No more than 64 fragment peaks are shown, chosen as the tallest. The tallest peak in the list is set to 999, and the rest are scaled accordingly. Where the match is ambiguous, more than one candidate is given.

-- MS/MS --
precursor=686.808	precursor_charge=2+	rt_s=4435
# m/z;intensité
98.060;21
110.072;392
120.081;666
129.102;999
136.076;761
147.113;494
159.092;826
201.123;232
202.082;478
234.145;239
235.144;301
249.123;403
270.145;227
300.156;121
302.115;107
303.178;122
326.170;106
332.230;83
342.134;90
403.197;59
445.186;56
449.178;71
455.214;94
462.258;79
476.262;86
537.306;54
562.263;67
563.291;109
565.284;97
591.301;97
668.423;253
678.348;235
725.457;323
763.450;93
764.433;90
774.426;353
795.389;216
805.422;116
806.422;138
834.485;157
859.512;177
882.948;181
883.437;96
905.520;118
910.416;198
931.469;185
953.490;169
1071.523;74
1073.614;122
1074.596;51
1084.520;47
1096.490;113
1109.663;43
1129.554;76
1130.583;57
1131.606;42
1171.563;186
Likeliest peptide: EFWDGFEEVSK
Posterior probability: 0.99
Modifications: none
Chemical formula: C64H85N13O21
Share of listed intensity explained: 38%
Protein's organism: Mus musculus
Matched peaks: 147.113: y1 | 234.145: y2 | 462.258: y4 | 591.301: y5 | 795.389: y7 | 910.416: y8 | 1096.490: y9 | 129.102: y1-H2O | 445.186: b3-H2O | 249.123: a2 | 120.081: immonium F | 159.092: immonium W

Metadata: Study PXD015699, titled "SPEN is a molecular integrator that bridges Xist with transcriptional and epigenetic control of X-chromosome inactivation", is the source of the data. Taxonomy: Mus musculus. Sample details: material: nuclear extract; extract: GFP-trap immunoprecipitate. The sample was digested using trypsin. The mass spectrometer used was Q Exactive HF-X, with HCD as the fragmentation method.